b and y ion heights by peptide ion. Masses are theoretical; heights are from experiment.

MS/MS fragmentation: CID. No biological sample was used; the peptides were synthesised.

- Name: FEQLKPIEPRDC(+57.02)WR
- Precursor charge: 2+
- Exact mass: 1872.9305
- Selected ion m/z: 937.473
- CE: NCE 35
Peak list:
(277.118, 5) <b2>,(361.198, 4) <y2>
(405.177, 31) <b3>,(428.750, 1) <b7++>
(518.261, 16) <b4>,(521.229, 86) <y3>
(541.798, 3) <b9++>,(566.272, 3) <y8++>
(614.798, 9) <y9++>,(636.256, 17) <y4>
(646.356, 7) <b5>,(677.362, 2) <b11++>
(678.846, 11) <y10++>,(735.388, 11) <y11++>
(743.409, 3) <b6>,(757.377, 2) <b12++>
(792.357, 10) <y5>,(799.417, 50) <y12++>
(850.417, 9) <b13++>,(856.493, 6) <b7>
(863.938, 4) <y13++>,(889.410, 100) <y6>
(985.535, 51) <b8>,(1018.452, 3) <y7>
(1228.589, 34) <y9>,(1238.689, 11) <b10>
(1353.716, 87) <b11>,(1356.684, 4) <y10>
(1699.826, 10) <b13>

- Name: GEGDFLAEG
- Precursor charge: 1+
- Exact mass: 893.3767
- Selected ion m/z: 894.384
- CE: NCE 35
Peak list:
(359.120, 5) <b4>,(389.203, 3) <y4>
(506.188, 6) <b5>,(536.271, 4) <y5>
(619.272, 36) <b6>,(690.309, 58) <b7>
(708.320, 4) <y7>,(819.352, 100) <b8>

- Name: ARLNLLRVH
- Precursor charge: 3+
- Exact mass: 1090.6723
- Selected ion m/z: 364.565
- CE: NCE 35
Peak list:
(114.576, 1) <b2++>,(156.077, 31) <y1>
(206.127, 5) <y3++>,(228.146, 9) <b2>
(255.145, 8) <y2>,(262.669, 19) <y4++>
(284.682, 5) <b5++>,(319.211, 17) <y5++>
(341.230, 8) <b3>,(376.232, 2) <y6++>
(411.246, 79) <y3>,(419.275, 100) <b7++>
(432.774, 5) <y7++>,(455.272, 92) <b4>
(468.809, 59) <b8++>,(510.825, 2) <y8++>
(524.330, 55) <y4>,(568.357, 40) <b5>
(637.414, 5) <y5>,(681.441, 3) <b6>

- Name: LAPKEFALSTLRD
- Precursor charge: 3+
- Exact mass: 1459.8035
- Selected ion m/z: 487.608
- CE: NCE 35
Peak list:
(185.128, 12) <b2>,(252.642, 1) <y4++>
(270.163, 3) <b5++>,(290.146, 3) <y2>
(296.158, 10) <y5++>,(343.697, 6) <b6++>
(352.701, 7) <y6++>,(379.216, 7) <b7++>
(403.230, 13) <y3>,(410.276, 3) <b4>
(435.758, 22) <b8++>,(461.753, 3) <y8++>
(479.274, 14) <b9++>,(504.278, 16) <y4>
(529.798, 1) <b10++>,(590.322, 1) <y10++>
(591.310, 30) <y5>,(638.848, 100) <y11++>
(664.390, 10) <b12++>,(674.367, 3) <y12++>
(686.387, 6) <b6>,(704.394, 4) <y6>
(757.424, 14) <b7>,(870.508, 6) <b8>

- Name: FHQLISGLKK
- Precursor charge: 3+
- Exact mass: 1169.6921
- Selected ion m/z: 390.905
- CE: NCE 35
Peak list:
(147.113, 4) <y1>,(194.650, 2) <y3++>
(207.100, 2) <b3++>,(223.160, 5) <y4++>
(263.642, 3) <b4++>,(266.676, 35) <y5++>
(275.208, 6) <y2>,(285.135, 24) <b2>
(320.184, 11) <b5++>,(323.218, 7) <y6++>
(363.700, 14) <b6++>,(379.760, 85) <y7++>
(413.193, 8) <b3>,(443.790, 22) <y8++>
(445.313, 24) <y4>,(448.753, 2) <b8++>
(512.319, 19) <y9++>,(512.801, 15) <b9++>
(526.277, 65) <b4>,(532.345, 100) <y5>
(639.361, 11) <b5>,(645.429, 4) <y6>
(896.499, 2) <b8>

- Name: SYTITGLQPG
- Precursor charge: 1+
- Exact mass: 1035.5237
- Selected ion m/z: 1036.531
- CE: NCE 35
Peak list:
(471.256, 2) <y5>,(566.282, 3) <b5>
(572.304, 3) <y6>,(623.304, 4) <b6>
(685.388, 2) <y7>,(736.388, 28) <b7>
(786.436, 1) <y8>,(864.446, 100) <b8>
(961.499, 8) <b9>

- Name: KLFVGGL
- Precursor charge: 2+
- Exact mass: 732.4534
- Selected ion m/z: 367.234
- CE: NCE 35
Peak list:
(132.102, 21) <y1>,(189.123, 19) <y2>
(242.186, 32) <b2>,(246.145, 59) <y3>
(301.687, 4) <b6++>,(345.213, 68) <y4>
(389.255, 68) <b3>,(488.323, 100) <b4>
(492.282, 53) <y5>,(545.345, 31) <b5>
(602.366, 68) <b6>,(605.366, 1) <y6>

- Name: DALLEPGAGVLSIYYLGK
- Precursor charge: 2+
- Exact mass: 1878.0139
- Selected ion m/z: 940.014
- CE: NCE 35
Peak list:
(300.155, 6) <b3>,(317.218, 1) <y3>
(413.239, 6) <b4>,(480.282, 3) <y4>
(542.282, 22) <b5>,(643.345, 7) <y5>
(669.377, 22) <y13++>,(733.898, 2) <y14++>
(756.429, 3) <y6>,(767.393, 8) <b8>
(790.440, 5) <y15++>,(824.415, 2) <b9>
(843.461, 9) <y7>,(846.982, 4) <y16++>
(923.483, 5) <b10>,(956.545, 8) <y8>
(1036.567, 4) <b11>,(1055.614, 3) <y9>
(1112.635, 15) <y10>,(1123.599, 2) <b12>
(1183.672, 2) <y11>,(1236.683, 3) <b13>
(1240.694, 2) <y12>,(1337.746, 100) <y13>
(1399.747, 2) <b14>,(1466.789, 12) <y14>
(1562.810, 1) <b15>,(1675.894, 2) <b16>

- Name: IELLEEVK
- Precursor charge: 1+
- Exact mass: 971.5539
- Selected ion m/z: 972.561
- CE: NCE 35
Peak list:
(356.218, 37) <b3>,(375.224, 14) <y3>
(469.302, 13) <b4>,(504.266, 28) <y4>
(598.345, 20) <b5>,(617.350, 27) <y5>
(727.387, 67) <b6>,(730.435, 100) <y6>
(826.456, 38) <b7>,(859.477, 9) <y7>

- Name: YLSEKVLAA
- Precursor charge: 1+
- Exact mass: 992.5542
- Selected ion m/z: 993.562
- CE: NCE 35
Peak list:
(493.229, 3) <b4>,(501.340, 2) <y5>
(621.324, 10) <b5>,(630.382, 2) <y6>
(717.414, 2) <y7>,(720.393, 38) <b6>
(833.477, 60) <b7>,(904.514, 100) <b8>

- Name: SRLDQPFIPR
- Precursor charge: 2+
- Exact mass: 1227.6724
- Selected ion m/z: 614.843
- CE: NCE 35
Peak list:
(175.119, 3) <y1>,(244.140, 5) <b2>
(272.172, 11) <y2>,(349.185, 1) <b6++>
(357.224, 3) <b3>,(385.256, 2) <y3>
(422.719, 1) <b7++>,(472.251, 100) <b4>
(479.261, 1) <b8++>,(493.277, 1) <y8++>
(527.788, 2) <b9++>,(532.324, 5) <y4>
(571.327, 13) <y9++>,(600.310, 22) <b5>
(629.377, 22) <y5>,(757.436, 71) <y6>
(844.431, 5) <b7>,(872.462, 6) <y7>
(957.515, 16) <b8>,(985.547, 10) <y8>
(1054.568, 3) <b9>

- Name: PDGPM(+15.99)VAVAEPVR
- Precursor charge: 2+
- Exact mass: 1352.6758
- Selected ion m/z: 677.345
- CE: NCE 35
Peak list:
(213.087, 2) <b2>,(270.108, 4) <b3>
(371.240, 49) <y3>,(500.283, 27) <y4>
(514.197, 6) <b5>,(542.795, 29) <y10++>
(571.320, 100) <y5>,(613.265, 28) <b6>
(628.819, 5) <y12++>,(670.388, 56) <y6>
(684.302, 5) <b7>,(741.425, 100) <y7>
(783.371, 20) <b8>,(840.494, 23) <y8>
(854.408, 9) <b9>,(983.450, 24) <b10>
(987.529, 5) <y9>,(1084.582, 6) <y10>
(1141.603, 20) <y11>,(1179.571, 4) <b12>
(1256.630, 5) <y12>

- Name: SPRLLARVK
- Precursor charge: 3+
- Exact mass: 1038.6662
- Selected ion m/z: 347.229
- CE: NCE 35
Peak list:
(147.113, 14) <y1>,(171.100, 2) <b3++>
(185.092, 18) <b2>,(227.642, 6) <b4++>
(237.163, 3) <y4++>,(246.181, 3) <y2>
(284.184, 5) <b5++>,(293.705, 3) <y5++>
(319.703, 6) <b6++>,(341.193, 100) <b3>
(397.753, 23) <b7++>,(402.282, 5) <y3>
(428.298, 78) <y7++>,(447.288, 10) <b8++>
(454.277, 14) <b4>,(473.319, 25) <y4>
(476.824, 24) <y8++>,(567.361, 2) <b5>
(586.404, 2) <y5>

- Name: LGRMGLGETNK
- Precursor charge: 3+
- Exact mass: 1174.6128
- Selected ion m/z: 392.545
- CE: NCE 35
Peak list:
(131.081, 2) <y2++>,(147.113, 6) <y1>
(171.113, 8) <b2>,(229.631, 1) <b4++>
(246.127, 3) <y4++>,(258.142, 5) <b5++>
(261.156, 3) <y2>,(274.637, 10) <y5++>
(314.684, 32) <b6++>,(327.214, 5) <b3>
(331.179, 3) <y6++>,(343.194, 10) <b7++>
(359.690, 7) <y7++>,(362.203, 26) <y3>
(407.716, 3) <b8++>,(425.210, 1) <y8++>
(458.254, 9) <b4>,(491.246, 12) <y4>
(503.261, 25) <y9++>,(515.276, 28) <b5>
(531.772, 100) <y10++>,(548.267, 66) <y5>
(628.360, 24) <b6>,(661.352, 2) <y6>
(685.381, 4) <b7>,(718.373, 2) <y7>